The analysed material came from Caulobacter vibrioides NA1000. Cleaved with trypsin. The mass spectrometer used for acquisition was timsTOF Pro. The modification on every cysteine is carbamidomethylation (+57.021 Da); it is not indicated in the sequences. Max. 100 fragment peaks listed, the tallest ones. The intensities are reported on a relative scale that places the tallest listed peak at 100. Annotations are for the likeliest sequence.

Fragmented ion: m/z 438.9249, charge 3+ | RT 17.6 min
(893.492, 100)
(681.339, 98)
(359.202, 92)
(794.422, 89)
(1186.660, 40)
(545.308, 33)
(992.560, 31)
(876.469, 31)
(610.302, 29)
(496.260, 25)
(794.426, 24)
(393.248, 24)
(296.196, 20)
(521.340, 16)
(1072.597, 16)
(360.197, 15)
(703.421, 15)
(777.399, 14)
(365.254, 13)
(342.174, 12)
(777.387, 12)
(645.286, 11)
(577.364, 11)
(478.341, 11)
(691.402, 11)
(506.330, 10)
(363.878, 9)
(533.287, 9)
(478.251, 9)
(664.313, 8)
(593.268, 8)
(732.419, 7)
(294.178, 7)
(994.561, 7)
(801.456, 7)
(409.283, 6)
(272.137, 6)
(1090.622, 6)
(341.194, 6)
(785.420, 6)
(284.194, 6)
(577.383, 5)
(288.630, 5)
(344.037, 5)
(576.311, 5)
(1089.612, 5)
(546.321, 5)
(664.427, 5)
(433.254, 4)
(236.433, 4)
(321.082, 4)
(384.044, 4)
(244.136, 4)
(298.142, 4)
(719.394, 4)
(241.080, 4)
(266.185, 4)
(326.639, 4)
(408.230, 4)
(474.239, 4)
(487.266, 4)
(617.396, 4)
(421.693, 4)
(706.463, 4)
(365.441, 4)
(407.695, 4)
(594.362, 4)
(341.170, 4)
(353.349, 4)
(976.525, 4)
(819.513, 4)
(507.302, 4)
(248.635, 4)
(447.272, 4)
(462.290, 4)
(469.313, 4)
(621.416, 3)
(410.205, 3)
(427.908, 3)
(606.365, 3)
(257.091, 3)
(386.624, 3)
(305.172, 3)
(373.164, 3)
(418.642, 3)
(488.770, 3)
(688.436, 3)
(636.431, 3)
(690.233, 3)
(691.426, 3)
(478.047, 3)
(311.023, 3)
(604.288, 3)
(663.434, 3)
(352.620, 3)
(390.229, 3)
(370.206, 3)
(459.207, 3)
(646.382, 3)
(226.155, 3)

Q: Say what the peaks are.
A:
- b2, 226.16
- y2-H2O, 244.14
- y4²⁺, 248.64
- int(VIA), 284.19
- int(PPV), 294.18
- int(PVV), 296.20
- y6²⁺, 341.17
- y3-H2O, 341.19
- y3-NH3, 342.17
- y3, 359.20
- y10³⁺, 363.88
- int(PPVV), 393.25
- parent-NH3³⁺, 433.25
- y4-H2O, 478.25
- y4, 496.26
- int(PPVVI), 506.33
- b5, 521.34
- y10²⁺, 545.31
- int(PPVVIA), 577.36
- y5-NH3, 593.27
- int(PVVIAN), 594.36
- y5, 610.30
- b6-NH3, 617.40
- y6-NH3, 664.31
- y6, 681.34
- b7-NH3, 688.44
- y7-NH3, 777.40
- y7, 794.43
- b8, 819.51
- y8-NH3, 876.47
- y8, 893.49
- y9, 992.56
- y10-NH3, 1072.60
- y10, 1089.61
- y10 isotope, 1090.62
- y11, 1186.66

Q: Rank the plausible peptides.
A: KPPVVIANHPSR
Probability: 99%